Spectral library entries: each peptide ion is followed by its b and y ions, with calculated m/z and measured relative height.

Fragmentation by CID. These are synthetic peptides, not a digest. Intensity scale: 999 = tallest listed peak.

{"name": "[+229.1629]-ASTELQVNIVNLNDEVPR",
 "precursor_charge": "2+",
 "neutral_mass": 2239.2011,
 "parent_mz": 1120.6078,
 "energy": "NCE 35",
 "masses": [371.240, 388.239, 489.287, 500.283, 584.820, 615.310, 618.330, 729.353, 731.414, 755.405, 842.437, 859.472, 956.480, 958.541, 1055.548, 1072.584, 1168.632, 1185.668, 1282.675, 1284.736, 1381.743, 1398.779, 1509.802, 1511.863, 1622.886, 1625.906, 1740.933, 1751.929, 1852.976, 1869.976, 1940.008, 1969.044],
 "heights": [110, 80, 160, 519, 10, 70, 659, 190, 470, 10, 200, 999, 679, 749, 839, 519, 260, 549, 949, 529, 669, 180, 400, 210, 410, 60, 340, 110, 130, 120, 150, 160],
 "label": ["y3", "b2", "b3", "y4", "y10 2+", "y5", "b4", "y6", "b5", "y13 2+", "y7", "b6", "y8", "b7", "y9", "b8", "y10", "b9", "y11", "b10", "y12", "b11", "y13", "b12", "y14", "b13", "b14", "y15", "y16", "b15", "y17", "b16"]}

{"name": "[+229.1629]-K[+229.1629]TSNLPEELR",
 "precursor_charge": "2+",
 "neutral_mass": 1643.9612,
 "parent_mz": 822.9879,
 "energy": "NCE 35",
 "masses": [288.203, 417.246, 501.821, 546.288, 550.347, 587.428, 614.869, 643.341, 679.390, 688.476, 735.932, 756.425, 775.508, 870.468, 889.551, 957.500, 1002.635, 1058.548, 1228.730, 1357.773, 1470.857],
 "heights": [440, 190, 170, 20, 30, 430, 330, 490, 899, 130, 450, 270, 120, 110, 509, 260, 899, 599, 430, 999, 370],
 "label": ["y2", "y3", "b5 2+", "y4", "b6 2+", "b1", "b7 2+", "y5", "b8 2+", "b2", "b9 2+", "y6", "b3", "y7", "b4", "y8", "b5", "y9", "b7", "b8", "b9"]}

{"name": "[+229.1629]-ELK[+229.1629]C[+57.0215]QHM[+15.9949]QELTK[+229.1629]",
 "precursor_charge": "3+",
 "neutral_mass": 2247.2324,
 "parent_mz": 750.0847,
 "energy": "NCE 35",
 "masses": [359.213, 376.276, 477.323, 559.326, 590.407, 627.855, 701.373, 719.450, 829.555, 847.509],
 "heights": [143, 285, 143, 143, 285, 571, 999, 571, 143, 285],
 "label": ["b1", "y1", "y2", "b5 2+", "y3", "b6 2+", "b7 2+", "y4", "b3", "y5"]}

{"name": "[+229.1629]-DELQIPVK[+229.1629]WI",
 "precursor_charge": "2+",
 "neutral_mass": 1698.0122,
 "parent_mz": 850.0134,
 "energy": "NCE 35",
 "masses": [345.197, 474.240, 587.324, 675.439, 677.918, 691.426, 715.382, 774.508, 784.466, 828.466, 871.560, 925.519, 984.644, 1024.588, 1112.703, 1225.787, 1354.830],
 "heights": [110, 200, 160, 160, 30, 699, 719, 30, 260, 699, 999, 20, 210, 70, 110, 130, 60],
 "label": ["b1", "b2", "b3", "y3", "y9 2+", "b8 2+", "b4", "y4", "b9 2+", "b5", "y5", "b6", "y6", "b7", "y7", "y8", "y9"]}

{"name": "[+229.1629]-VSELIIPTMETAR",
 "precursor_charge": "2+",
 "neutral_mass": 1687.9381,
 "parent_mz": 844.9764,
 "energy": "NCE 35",
 "masses": [329.239, 347.204, 416.271, 476.246, 516.281, 545.313, 572.823, 607.287, 658.397, 708.334, 771.481, 805.387, 884.565, 918.471, 981.618, 1031.555, 1082.666, 1144.639, 1213.706, 1273.682, 1342.749, 1360.714, 1443.797, 1514.834],
 "heights": [190, 90, 120, 10, 30, 460, 30, 40, 629, 40, 909, 999, 909, 500, 10, 440, 40, 390, 20, 130, 130, 639, 20, 70],
 "label": ["b1", "y3", "b2", "y4", "y9 2+", "b3", "y10 2+", "y5", "b4", "y6", "b5", "y7", "b6", "y8", "b7", "y9", "b8", "y10", "b9", "y11", "b10", "y12", "b11", "b12"]}

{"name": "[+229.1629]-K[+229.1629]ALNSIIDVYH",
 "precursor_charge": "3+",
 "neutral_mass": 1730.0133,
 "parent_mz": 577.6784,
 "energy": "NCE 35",
 "masses": [319.140, 329.736, 386.278, 418.208, 443.300, 486.816, 533.235, 543.358, 599.900, 646.320, 657.413, 658.465, 706.948, 788.479],
 "heights": [40, 10, 20, 40, 20, 30, 20, 140, 80, 10, 999, 110, 739, 500],
 "label": ["y2", "b2 2+", "b3 2+", "y3", "b4 2+", "b5 2+", "y4", "b6 2+", "b7 2+", "y5", "b8 2+", "b2", "b9 2+", "b10 2+"]}

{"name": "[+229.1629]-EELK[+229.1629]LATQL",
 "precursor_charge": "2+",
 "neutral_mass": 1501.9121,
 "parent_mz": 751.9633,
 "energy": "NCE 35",
 "masses": [359.213, 361.208, 479.802, 488.255, 536.344, 545.329, 571.863, 572.861, 601.339, 622.387, 686.416, 902.587, 958.597, 1015.671, 1071.681, 1142.719, 1144.714, 1243.766],
 "heights": [80, 10, 240, 160, 380, 10, 460, 160, 60, 460, 999, 90, 80, 130, 60, 100, 90, 40],
 "label": ["b1", "y3", "b4 2+", "b2", "b5 2+", "y5", "b6 2+", "y8 2+", "b3", "b7 2+", "b8 2+", "y6", "b4", "y7", "b5", "b6", "y8", "b7"]}

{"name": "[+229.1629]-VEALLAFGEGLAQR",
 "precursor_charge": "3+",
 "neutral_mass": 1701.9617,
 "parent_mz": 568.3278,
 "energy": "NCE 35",
 "masses": [175.119, 187.611, 244.153, 303.178, 329.239, 337.185, 365.696, 374.215, 439.230, 458.281, 474.749, 487.299, 529.318, 531.291, 544.320, 642.402, 673.363, 687.872, 730.384, 755.486, 826.524, 877.453, 948.490, 973.592, 1030.613, 1216.677],
 "heights": [75, 45, 60, 283, 30, 30, 89, 805, 343, 15, 134, 999, 119, 194, 909, 313, 268, 45, 716, 373, 880, 313, 75, 149, 30, 45],
 "label": ["y1", "y3 2+", "y4 2+", "y2", "b1", "y6 2+", "y7 2+", "y3", "y8 2+", "b2", "y9 2+", "y4", "b3", "y10 2+", "y5", "b4", "y6", "y13 2+", "y7", "b5", "b6", "y8", "y9", "b7", "b8", "b10"]}

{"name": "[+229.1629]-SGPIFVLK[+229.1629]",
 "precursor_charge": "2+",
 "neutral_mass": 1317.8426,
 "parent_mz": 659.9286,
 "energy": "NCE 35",
 "masses": [317.202, 374.224, 376.276, 471.276, 473.320, 489.360, 501.831, 584.361, 588.428, 731.429, 735.497, 830.497, 848.581, 943.581, 945.633, 1002.655],
 "heights": [400, 340, 999, 40, 50, 989, 30, 509, 619, 679, 669, 769, 90, 599, 639, 599],
 "label": ["b1", "b2", "y1", "b3", "y6 2+", "y2", "y7 2+", "b4", "y3", "b5", "y4", "b6", "y5", "b7", "y6", "y7"]}

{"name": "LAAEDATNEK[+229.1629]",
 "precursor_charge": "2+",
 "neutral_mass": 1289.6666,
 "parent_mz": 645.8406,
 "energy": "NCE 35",
 "masses": [185.128, 256.166, 376.276, 385.208, 396.227, 500.235, 505.318, 518.261, 553.780, 571.272, 589.299, 619.361, 672.320, 720.409, 786.363, 791.446, 906.473, 915.405, 1035.516, 1106.553],
 "heights": [30, 90, 999, 160, 10, 360, 649, 270, 839, 320, 140, 839, 140, 869, 140, 500, 619, 360, 120, 70],
 "label": ["b2", "b3", "y1", "b4", "y5 2+", "b5", "y2", "y7 2+", "y8 2+", "b6", "y9 2+", "y3", "b7", "y4", "b8", "y5", "y6", "b9", "y7", "y8"]}

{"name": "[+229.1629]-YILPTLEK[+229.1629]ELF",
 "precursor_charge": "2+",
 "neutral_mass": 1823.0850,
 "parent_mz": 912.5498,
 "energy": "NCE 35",
 "masses": [393.234, 506.318, 603.353, 619.402, 708.947, 716.454, 765.471, 773.468, 817.502, 830.010, 894.513, 930.586, 1007.597, 1059.629, 1108.645, 1205.698, 1318.782, 1431.866],
 "heights": [250, 440, 20, 519, 90, 30, 170, 430, 50, 420, 180, 30, 40, 90, 40, 999, 320, 190],
 "label": ["b1", "b2", "y8 2+", "b3", "b8 2+", "b4", "y4", "b9 2+", "b5", "b10 2+", "y5", "b6", "y6", "b7", "y7", "y8", "y9", "y10"]}

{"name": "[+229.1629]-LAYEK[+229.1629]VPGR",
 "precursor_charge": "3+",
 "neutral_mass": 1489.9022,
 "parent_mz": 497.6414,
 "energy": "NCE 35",
 "masses": [175.119, 214.634, 329.193, 343.254, 393.263, 414.291, 428.262, 457.785, 532.331, 539.316, 574.835, 577.355, 581.865, 630.392, 658.903, 706.397],
 "heights": [100, 10, 120, 100, 300, 70, 20, 30, 390, 110, 370, 30, 999, 40, 589, 140],
 "label": ["y1", "y4 2+", "y3", "b1", "y5 2+", "b2", "y4", "y6 2+", "b5 2+", "y7 2+", "y8 2+", "b3", "b6 2+", "b7 2+", "b8 2+", "b4"]}

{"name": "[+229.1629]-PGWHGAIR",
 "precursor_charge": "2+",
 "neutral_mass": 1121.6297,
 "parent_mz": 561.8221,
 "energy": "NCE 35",
 "masses": [175.119, 277.164, 288.203, 327.223, 354.195, 359.240, 370.204, 382.706, 384.244, 416.262, 418.224, 474.766, 570.324, 707.383, 739.400, 764.404, 796.421, 835.441, 948.525],
 "heights": [220, 10, 40, 40, 140, 60, 40, 370, 120, 170, 999, 280, 170, 290, 120, 240, 180, 330, 539],
 "label": ["y1", "y5 2+", "y2", "b1", "b4 2+", "y3", "y6 2+", "b5 2+", "b2", "y4", "b6 2+", "b7 2+", "b3", "b4", "y6", "b5", "y7", "b6", "b7"]}